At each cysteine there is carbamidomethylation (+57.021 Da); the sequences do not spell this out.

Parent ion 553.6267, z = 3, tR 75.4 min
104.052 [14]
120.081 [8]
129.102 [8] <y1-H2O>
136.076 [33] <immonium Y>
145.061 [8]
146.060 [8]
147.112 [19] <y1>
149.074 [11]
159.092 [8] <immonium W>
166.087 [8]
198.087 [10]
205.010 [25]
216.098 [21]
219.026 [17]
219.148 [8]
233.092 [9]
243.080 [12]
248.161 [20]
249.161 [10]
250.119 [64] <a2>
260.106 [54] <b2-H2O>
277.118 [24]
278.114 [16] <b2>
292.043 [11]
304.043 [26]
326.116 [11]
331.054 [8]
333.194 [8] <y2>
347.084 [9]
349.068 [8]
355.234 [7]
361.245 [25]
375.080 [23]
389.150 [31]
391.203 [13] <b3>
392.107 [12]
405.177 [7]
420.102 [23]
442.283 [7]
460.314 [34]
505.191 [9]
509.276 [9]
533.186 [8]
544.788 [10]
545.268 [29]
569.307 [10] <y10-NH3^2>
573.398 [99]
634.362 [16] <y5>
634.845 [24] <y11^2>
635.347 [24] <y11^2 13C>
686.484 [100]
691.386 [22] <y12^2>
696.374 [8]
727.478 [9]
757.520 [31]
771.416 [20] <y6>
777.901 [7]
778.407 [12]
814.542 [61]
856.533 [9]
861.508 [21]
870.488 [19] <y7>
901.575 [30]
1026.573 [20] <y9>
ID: NYLNQGVVHSITWK (99%)
Monoisotopic mass: 1657.8576 Da
Precursor error: +0.4 ppm
Intensity explained: 30%
Bond coverage: 8 of 13
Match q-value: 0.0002
Observed mass: 1657.858 Da

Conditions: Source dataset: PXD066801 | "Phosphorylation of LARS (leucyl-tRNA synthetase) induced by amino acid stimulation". Origin (species): Homo sapiens. Conditions of this sample: strain: HEK293T; material: cells; genotype: overexpression of FLAG-tagged LARS; extract: anti-FLAG affinity purification, in-gel digest of LARS band. The digestion used trypsin. These spectra were measured on Orbitrap Eclipse.